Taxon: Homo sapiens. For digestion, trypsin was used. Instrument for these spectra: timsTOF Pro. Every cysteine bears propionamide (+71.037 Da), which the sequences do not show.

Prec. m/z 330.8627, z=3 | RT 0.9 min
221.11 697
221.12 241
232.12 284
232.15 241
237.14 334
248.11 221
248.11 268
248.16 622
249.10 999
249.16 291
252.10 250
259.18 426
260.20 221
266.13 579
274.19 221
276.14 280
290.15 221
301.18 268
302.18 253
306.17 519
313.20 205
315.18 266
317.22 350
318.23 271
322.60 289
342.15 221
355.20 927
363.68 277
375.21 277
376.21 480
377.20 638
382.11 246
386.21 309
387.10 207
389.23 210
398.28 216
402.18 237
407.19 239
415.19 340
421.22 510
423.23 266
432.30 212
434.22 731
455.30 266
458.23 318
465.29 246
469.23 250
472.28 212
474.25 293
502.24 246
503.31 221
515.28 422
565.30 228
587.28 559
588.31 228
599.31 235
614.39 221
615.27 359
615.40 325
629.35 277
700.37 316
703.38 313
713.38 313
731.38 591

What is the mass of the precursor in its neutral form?
989.566 Da, found by subtracting 1.00728 from the m/z and multiplying the difference by 3.

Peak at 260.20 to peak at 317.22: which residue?
A difference of 57.02 is observed; it matches glycine (G), residue mass 57.02.

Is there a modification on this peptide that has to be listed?
Yes - cyclisation to pyroglutamate on the N-terminus.

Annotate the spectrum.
{"249.10": "b2", "221.11": "a2", "377.20": "b3", "731.38": "b7", "317.22": "y3", "713.38": "b7-H2O", "474.25": "b4", "260.20": "y2", "614.39": "y6"}

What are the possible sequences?
(-17.03)-QHKPSLGIK
Chance of being right: 95%

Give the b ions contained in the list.
b2, b3, b4 and b7.

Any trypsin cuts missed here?
Missed cleavages: none.

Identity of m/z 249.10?
The peak at m/z 249.10 is b2: the first 2 residues (QH), charge 1+.

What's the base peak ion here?
m/z 249.10 is b2: the first 2 residues (QH), charge 1+.